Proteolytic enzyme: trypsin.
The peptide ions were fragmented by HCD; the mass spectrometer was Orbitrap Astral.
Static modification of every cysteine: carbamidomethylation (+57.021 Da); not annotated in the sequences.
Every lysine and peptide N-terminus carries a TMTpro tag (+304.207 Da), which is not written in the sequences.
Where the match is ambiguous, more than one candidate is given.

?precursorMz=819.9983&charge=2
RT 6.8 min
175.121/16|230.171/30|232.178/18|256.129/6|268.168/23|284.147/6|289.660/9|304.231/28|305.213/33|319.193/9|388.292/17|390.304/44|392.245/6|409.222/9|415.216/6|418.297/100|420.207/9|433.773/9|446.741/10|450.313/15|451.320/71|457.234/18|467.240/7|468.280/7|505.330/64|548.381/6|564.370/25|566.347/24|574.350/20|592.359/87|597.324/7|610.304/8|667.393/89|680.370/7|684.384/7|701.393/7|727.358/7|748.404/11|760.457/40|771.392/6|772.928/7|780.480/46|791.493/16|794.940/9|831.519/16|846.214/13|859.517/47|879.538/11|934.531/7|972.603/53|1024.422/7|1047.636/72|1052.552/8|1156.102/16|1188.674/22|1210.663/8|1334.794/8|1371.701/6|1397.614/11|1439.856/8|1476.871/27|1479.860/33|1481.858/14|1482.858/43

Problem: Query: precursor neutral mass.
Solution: Applying (m/z − 1.00728) × 2 yields 1637.982 Da.

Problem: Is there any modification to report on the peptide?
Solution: No.

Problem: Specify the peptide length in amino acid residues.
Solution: It has 10 residues.

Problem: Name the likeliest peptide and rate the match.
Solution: LSSPAVITDK
Confidence: 0.99

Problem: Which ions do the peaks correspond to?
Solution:
256.129 → int SPA
305.213 → tag ion
390.304 → a1
418.297 → b1
451.320 → y1
505.330 → b2
564.370 → a3
566.347 → y2
574.350 → b3-H2O
592.359 → b3
597.324 → int PAVITD
667.393 → y3
760.457 → b5
780.480 → y4
831.519 → a6
859.517 → b6
879.538 → y5
972.603 → b7
1047.636 → y7
1188.674 → b9

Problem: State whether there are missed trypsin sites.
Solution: No missed cleavages.